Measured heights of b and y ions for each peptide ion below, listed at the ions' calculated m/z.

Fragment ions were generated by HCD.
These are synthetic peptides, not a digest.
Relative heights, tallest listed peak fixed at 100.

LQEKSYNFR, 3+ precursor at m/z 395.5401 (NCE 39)
[175.12,53] "y1"
[242.15,7] "b2"
[322.19,26] "y2"
[407.71,4] "y6++"
[436.23,30] "y3"
[599.29,40] "y4"
[686.33,100] "y5"
[814.42,29] "y6"
[943.46,4] "y7"

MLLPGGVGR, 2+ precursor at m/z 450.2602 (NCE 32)
[175.12,3] "y1"
[232.14,1] "y2"
[245.13,45] "b2"
[271.66,37] "y6++"
[328.20,4] "y7++"
[331.21,1] "y3"
[358.22,5] "b3"
[388.23,3] "y4"
[445.25,14] "y5"
[542.30,100] "y6"
[655.39,17] "y7"
[768.47,4] "y8"

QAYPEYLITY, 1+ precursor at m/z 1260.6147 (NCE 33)
[200.10,40] "b2"
[283.13,14] "y2"
[363.17,100] "b3"
[396.21,4] "y3"
[460.22,5] "b4"
[589.26,39] "b5"
[672.36,3] "y5"
[752.33,29] "b6"
[865.41,33] "b7"
[898.46,21] "y7"
[978.49,9] "b8"
[1061.52,11] "y8"
[1079.54,4] "b9"

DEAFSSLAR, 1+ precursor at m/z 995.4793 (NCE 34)
[175.12,100] "y1"
[245.08,11] "b2"
[246.16,8] "y2"
[316.11,24] "b3"
[751.41,31] "y7"
[880.45,39] "y8"

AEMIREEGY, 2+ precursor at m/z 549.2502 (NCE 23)
[182.08,21] "y1"
[201.09,53] "b2"
[239.10,25] "y2"
[332.13,15] "b3"
[368.15,1] "y3"
[430.20,2] "b7++"
[445.21,3] "b4"
[449.21,24] "y7++"
[458.71,7] "b8++"
[497.19,2] "y4"
[513.73,4] "y8++"
[601.31,5] "b5"
[653.29,29] "y5"
[730.36,5] "b6"
[766.37,33] "y6"
[859.40,28] "b7"
[897.41,100] "y7"
[916.42,27] "b8"
[1026.46,5] "y8"

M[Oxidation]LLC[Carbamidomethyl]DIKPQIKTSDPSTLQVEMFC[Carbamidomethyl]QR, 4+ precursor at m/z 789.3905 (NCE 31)
[175.12,29] "y1"
[261.13,43] "b2"
[303.18,13] "y2"
[305.64,6] "y4++"
[371.16,3] "y5++"
[374.21,43] "b3"
[463.21,35] "y3"
[534.24,4] "b4"
[586.30,5] "b15+++"
[610.28,71] "y4"
[615.31,5] "b16+++"
[649.00,4] "b17+++"
[649.27,13] "b5"
[686.69,6] "b18+++"
[723.35,5] "y18+++"
[729.38,10] "b19+++"
[741.32,64] "y5"
[762.35,24] "b6"
[830.43,26] "b14++"
[870.36,100] "y6"
[890.45,9] "b7"
[922.47,10] "b16++"
[951.46,6] "b24+++"
[965.48,11] "y24+++"
[969.43,62] "y7"
[972.99,17] "b17++"
[1029.53,11] "b18++"
[1093.56,10] "b19++"
[1097.49,28] "y8"

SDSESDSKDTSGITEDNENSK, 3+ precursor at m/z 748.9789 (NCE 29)
[147.11,3] "y1"
[203.07,19] "b2"
[290.10,7] "b3"
[348.19,9] "y3"
[419.14,6] "b4"
[468.70,20] "y8++"
[477.23,4] "y4"
[506.17,2] "b5"
[525.24,3] "y9++"
[591.27,16] "y5"
[598.73,5] "b12++"
[655.27,4] "b13++"
[705.30,2] "y13++"
[705.80,9] "b14++"
[706.30,48] "y6"
[769.35,3] "y14++"
[812.87,8] "y15++"
[835.34,48] "y7"
[870.38,9] "y16++"
[913.90,26] "y17++"
[936.39,100] "y8"
[951.35,2] "b9"
[978.42,6] "y18++"
[1021.94,19] "y19++"
[1049.47,5] "y9"
[1052.40,4] "b10"
[1079.45,3] "y20++"
[1106.50,11] "y10"
[1139.43,5] "b11"
[1193.53,7] "y11"
[1196.45,36] "b12"
[1309.54,9] "b13"
[1409.60,3] "y13"

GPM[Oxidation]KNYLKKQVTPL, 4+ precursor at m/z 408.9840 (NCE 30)
[132.10,50] "y1"
[155.08,33] "b2"
[229.15,100] "y2"
[272.63,12] "b5++"
[302.12,13] "b3"
[330.20,5] "y3"
[354.16,25] "b6++"
[410.70,19] "b7++"
[430.21,28] "b4"
[435.24,52] "b11+++"
[468.93,90] "b12+++"
[501.28,20] "b13+++"
[538.80,14] "b9++"
[544.25,22] "b5"
[602.83,27] "b10++"
[652.36,28] "b11++"
[702.89,7] "b12++"
[707.32,46] "b6"
[820.40,14] "b7"

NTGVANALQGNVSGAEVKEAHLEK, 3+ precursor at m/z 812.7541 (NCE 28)
[147.11,10] "y1"
[216.10,71] "b2"
[273.12,51] "b3"
[299.17,9] "y5++"
[372.19,36] "b4"
[389.24,11] "y3"
[443.22,9] "b5"
[526.30,15] "y4"
[597.34,12] "y5"
[628.30,8] "b7"
[649.34,8] "y12++"
[726.38,13] "y6"
[784.41,46] "y15++"
[848.44,46] "y16++"
[854.47,8] "y7"
[904.98,81] "y17++"
[926.47,5] "b10"
[940.50,35] "y18++"
[997.52,59] "y19++"
[1024.51,31] "b21++"
[1033.04,100] "y20++"
[1081.05,5] "b22++"
[1082.57,20] "y21++"
[1082.58,20] "y9"
[1111.08,28] "y22++"
[1210.64,14] "y11"
[1297.67,25] "y12"
[1567.81,14] "y15"

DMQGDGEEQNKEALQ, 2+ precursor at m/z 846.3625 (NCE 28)
[147.08,100] "y1"
[247.07,15] "b2"
[260.16,57] "y2"
[331.20,5] "y3"
[375.13,18] "b3"
[432.15,11] "b4"
[547.18,5] "b5"
[588.34,12] "y5"
[681.27,13] "b12++"
[702.38,15] "y6"
[716.79,11] "b13++"
[723.33,8] "y13++"
[733.25,5] "b7"
[830.44,10] "y7"
[862.29,4] "b8"
[959.48,15] "y8"
[990.35,5] "b9"
[1145.54,15] "y10"
[1260.57,7] "y11"
[1317.59,22] "y12"
[1361.53,7] "b12"
[1432.56,16] "b13"
[1545.65,5] "b14"

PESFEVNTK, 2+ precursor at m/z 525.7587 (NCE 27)
[147.11,7] "y1"
[227.10,68] "b2"
[248.16,7] "y2"
[314.13,14] "b3"
[362.20,10] "y3"
[461.20,2] "b4"
[461.27,11] "y4"
[590.25,4] "b5"
[689.31,5] "b6"
[737.38,14] "y6"
[803.36,3] "b7"
[824.41,100] "y7"
[904.40,1] "b8"
[953.46,40] "y8"

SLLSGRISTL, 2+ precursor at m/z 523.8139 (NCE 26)
[132.10,5] "y1"
[201.12,65] "b2"
[233.15,8] "y2"
[314.21,14] "b3"
[320.18,1] "y3"
[367.21,1] "y7++"
[401.24,4] "b4"
[407.74,1] "b8++"
[423.76,24] "y8++"
[433.27,1] "y4"
[458.26,1] "b5"
[458.27,1] "b9++"
[480.30,1] "y9++"
[589.37,1] "y5"
[614.36,4] "b6"
[646.39,24] "y6"
[727.45,4] "b7"
[733.42,96] "y7"
[814.48,9] "b8"
[846.50,100] "y8"
[915.53,6] "b9"
[959.59,1] "y9"

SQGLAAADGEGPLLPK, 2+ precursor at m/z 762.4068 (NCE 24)
[147.11,16] "y1"
[216.10,39] "b2"
[244.17,100] "y2"
[273.12,35] "b3"
[357.25,16] "y3"
[386.20,26] "b4"
[457.24,24] "b5"
[528.28,18] "b6"
[567.39,8] "y5"
[599.31,11] "b7"
[624.41,17] "y6"
[654.86,7] "y14++"
[714.34,16] "b8"
[900.41,14] "b10"
[925.50,44] "y9"
[996.54,64] "y10"
[1067.57,60] "y11"
[1138.61,57] "y12"
[1167.56,11] "b13"
[1280.65,29] "b14"
[1308.72,21] "y14"

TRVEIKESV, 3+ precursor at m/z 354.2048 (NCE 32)
[118.09,19] "y1"
[129.58,3] "b2++"
[205.12,5] "y2"
[243.64,5] "b4++"
[258.16,55] "b2"
[357.22,22] "b3"
[428.75,8] "b7++"
[462.26,22] "y4"
[472.26,11] "b8++"
[486.27,100] "b4"
[575.34,6] "y5"
[599.35,36] "b5"
[727.45,9] "b6"